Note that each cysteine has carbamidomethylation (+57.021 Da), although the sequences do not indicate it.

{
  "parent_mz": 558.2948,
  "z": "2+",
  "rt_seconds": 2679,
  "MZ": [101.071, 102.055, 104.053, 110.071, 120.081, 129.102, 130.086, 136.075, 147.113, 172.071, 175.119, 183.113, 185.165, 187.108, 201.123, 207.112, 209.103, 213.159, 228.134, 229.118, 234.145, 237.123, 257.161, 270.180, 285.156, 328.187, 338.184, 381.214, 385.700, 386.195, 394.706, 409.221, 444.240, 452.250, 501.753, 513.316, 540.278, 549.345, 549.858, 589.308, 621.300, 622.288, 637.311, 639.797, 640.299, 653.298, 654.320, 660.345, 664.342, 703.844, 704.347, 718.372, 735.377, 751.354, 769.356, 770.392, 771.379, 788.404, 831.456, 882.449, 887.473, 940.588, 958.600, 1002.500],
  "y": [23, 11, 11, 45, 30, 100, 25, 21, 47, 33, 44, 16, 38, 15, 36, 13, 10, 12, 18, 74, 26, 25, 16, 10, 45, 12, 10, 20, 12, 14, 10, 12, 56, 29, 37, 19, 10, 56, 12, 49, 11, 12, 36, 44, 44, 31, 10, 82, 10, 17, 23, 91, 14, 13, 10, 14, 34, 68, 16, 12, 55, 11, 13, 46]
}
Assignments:
ion	m/z
y1	147.113
y2	234.145
y3	381.214
y4	452.250
y5	589.308
y6	660.345
y7	788.404
y7++	394.706
y8	887.473
y8++	444.240
y9	1002.500
y9++	501.753
b2	229.118
b3	328.187
b6	664.342
b7	735.377
b8	882.449
y1-H2O	129.102
y1-NH3	130.086
y7-H2O	770.392
y7-NH3	771.379
y7-H2O++	385.700
y7-NH3++	386.195
a2	201.123
AH internal	209.103
VQ internal	228.134
immonium Q	101.071
immonium H	110.071
immonium F	120.081
Peptide candidates:
1. LDVQAHAFSK [secure, 99%]
Modifications: none | Calculated mass: 1114.5771 Da | Intensity explained: 55% | Protein match: Large ribosomal subunit protein uL15 (rplO, A0A139L2T5) | Residues: 123-132 | Protein's organism: Bacteroides intestinalis | Neutral mass: 1114.575 Da | Residues whose order the peaks leave open: none

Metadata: Proteolysis: trypsin. For these measurements the instrument was Orbitrap Exploris 480 and fragmentation was done by HCD.